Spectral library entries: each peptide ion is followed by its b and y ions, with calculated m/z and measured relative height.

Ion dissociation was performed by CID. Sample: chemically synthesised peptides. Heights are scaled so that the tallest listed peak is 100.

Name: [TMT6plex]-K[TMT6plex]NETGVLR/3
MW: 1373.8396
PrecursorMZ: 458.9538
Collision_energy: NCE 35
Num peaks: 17
175.119 25 y1
288.203 4 y2
294.218 7 b1++
337.695 4 y6++
351.239 6 b2++
387.271 1 y3
394.717 4 y7++
415.760 28 b3++
444.293 33 y4
466.284 3 b4++
494.795 20 b5++
544.329 100 b6++
545.341 19 y5
587.428 12 b1
600.871 59 b7++
674.383 4 y6
788.426 6 y7

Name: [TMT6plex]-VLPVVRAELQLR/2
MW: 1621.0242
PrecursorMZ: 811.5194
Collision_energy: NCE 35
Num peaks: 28
288.203 3 y2
329.239 60 b1
416.262 6 y3
442.323 80 b2
443.267 9 y7++
447.310 6 b6++
529.346 100 y4
539.375 6 b3
547.350 11 b8++
590.862 23 y10++
603.892 6 b9++
638.444 23 b4
647.404 23 y11++
658.388 6 y5
667.922 37 b10++
724.464 43 b11++
729.425 31 y6
737.512 14 b5
885.526 6 y7
893.613 17 b6
964.651 6 b7
984.595 3 y8
1093.693 89 b8
1180.716 31 y10
1206.777 6 b9
1293.800 11 y11
1334.836 11 b10
1447.920 51 b11

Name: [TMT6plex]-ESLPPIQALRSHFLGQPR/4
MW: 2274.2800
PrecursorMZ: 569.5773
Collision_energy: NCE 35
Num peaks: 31
272.172 2 y2
359.213 5 b1
400.230 2 y3
427.735 3 y7++
446.245 8 b2
457.252 31 y4
470.597 15 y12+++
508.292 2 y13+++
520.302 28 b12+++
540.642 20 y14+++
549.302 7 y9++
559.329 100 b3
605.844 19 y10++
607.019 19 b14+++
626.026 4 b15+++
639.699 1 y17+++
641.362 63 y11++
656.382 4 b4
667.903 3 b10++
668.712 4 b16+++
701.063 2 b17+++
705.392 79 y12++
711.419 6 b11++
717.404 11 y6
753.434 1 b5
761.934 18 y13++
779.949 56 b12++
810.460 83 y14++
853.483 3 b13++
858.986 6 y15++
866.518 8 b6

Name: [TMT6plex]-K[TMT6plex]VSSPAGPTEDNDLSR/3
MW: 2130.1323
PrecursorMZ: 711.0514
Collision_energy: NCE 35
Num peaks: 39
262.151 2 y2
294.218 10 b1++
343.752 9 b2++
375.235 35 y3
387.268 20 b3++
430.784 41 b4++
479.310 2 b5++
490.262 3 y4
514.829 37 b6++
523.741 10 y9++
543.340 57 b7++
552.252 5 y10++
587.428 16 b1
591.866 4 b8++
604.305 59 y5
636.297 17 y12++
642.390 15 b9++
679.813 5 y13++
686.497 9 b2
719.332 13 y6
764.425 90 b11++
772.863 2 y15++
773.529 10 b3
821.446 8 b12++
848.374 13 y7
860.561 25 b4
878.960 100 b13++
935.502 9 b14++
949.422 12 y8
979.018 11 b15++
1028.651 19 b6
1046.475 28 y9
1085.672 18 b7
1103.496 31 y10
1174.533 10 y11
1271.586 22 y12
1358.618 4 y13
1445.650 4 y14
1544.719 2 y15